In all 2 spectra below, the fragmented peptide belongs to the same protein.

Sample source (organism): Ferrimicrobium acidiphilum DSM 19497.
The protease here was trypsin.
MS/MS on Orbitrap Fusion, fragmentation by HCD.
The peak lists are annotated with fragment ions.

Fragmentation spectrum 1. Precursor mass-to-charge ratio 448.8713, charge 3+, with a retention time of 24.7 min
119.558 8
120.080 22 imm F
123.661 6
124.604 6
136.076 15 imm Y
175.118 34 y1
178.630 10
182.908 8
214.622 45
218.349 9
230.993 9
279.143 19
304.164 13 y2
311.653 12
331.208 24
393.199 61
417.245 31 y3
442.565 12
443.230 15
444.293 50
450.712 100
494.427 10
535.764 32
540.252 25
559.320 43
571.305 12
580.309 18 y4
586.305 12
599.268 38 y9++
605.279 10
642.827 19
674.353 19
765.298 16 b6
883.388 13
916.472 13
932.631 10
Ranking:
* FGRDEC[Carbamidomethyl]YLER [99%]

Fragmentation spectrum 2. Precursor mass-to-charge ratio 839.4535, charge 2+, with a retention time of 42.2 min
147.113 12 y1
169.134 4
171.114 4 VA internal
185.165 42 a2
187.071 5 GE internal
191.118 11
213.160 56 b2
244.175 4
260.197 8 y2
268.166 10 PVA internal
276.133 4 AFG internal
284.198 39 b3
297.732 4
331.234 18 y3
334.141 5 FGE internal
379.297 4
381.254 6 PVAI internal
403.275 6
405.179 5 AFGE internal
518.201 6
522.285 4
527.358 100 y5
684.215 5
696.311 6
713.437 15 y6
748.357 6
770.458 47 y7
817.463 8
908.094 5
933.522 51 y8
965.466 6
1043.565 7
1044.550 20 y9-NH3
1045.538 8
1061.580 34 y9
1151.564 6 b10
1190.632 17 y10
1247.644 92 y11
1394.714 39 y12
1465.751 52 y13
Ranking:
* IVAFGEQYGWPVAIK [99%]

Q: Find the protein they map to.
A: biotin carboxylase (accA1, A0A0D8FYI1).

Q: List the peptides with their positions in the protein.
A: IVAFGEQYGWPVAIK (144-158), FGRDECYLER (192-201).

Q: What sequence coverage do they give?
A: The peptides cover 25 of the 589 residues, i.e. 4%.